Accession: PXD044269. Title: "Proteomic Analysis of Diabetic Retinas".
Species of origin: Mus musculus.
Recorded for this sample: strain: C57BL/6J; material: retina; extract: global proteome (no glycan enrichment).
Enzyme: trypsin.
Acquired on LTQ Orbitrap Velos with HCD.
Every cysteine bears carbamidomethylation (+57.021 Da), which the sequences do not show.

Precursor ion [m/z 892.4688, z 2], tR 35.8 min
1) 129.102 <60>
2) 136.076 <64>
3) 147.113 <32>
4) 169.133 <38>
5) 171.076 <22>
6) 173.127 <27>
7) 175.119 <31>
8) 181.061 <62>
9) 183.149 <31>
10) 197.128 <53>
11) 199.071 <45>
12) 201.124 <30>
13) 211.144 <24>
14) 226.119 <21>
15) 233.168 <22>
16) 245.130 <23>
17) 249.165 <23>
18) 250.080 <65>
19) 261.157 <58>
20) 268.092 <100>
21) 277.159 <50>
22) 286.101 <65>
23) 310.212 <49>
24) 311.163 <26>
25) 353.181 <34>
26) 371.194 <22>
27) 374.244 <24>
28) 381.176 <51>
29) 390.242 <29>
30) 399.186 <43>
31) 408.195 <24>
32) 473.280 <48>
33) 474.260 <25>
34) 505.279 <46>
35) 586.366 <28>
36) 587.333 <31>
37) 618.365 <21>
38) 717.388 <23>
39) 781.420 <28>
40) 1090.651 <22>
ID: (ac)-SSSIYNPVIYIMLNK
Confidence: 0.90
Intensity explained: 40%; Bonds covered: 7 of 14; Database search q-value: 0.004; Protein match: Rhodopsin (Rho, P15409); Protein's organism: Mus musculus; Stretches of unproven order: S1-N6, P7-I9
Peak annotations: 147.113 (y1) | 261.157 (y2) | 374.244 (y3) | 505.279 (y4) | 618.365 (y5) | 781.420 (y6) | 1090.651 (y9) | 129.102 (y1-H2O) | 199.071 (b2-H2O) | 286.101 (b3-H2O) | 399.186 (b4-H2O) | 310.212 (int(PVI)) | 390.242 (int(IYI)) | 408.195 (int(YIM)) | 136.076 (Y immonium)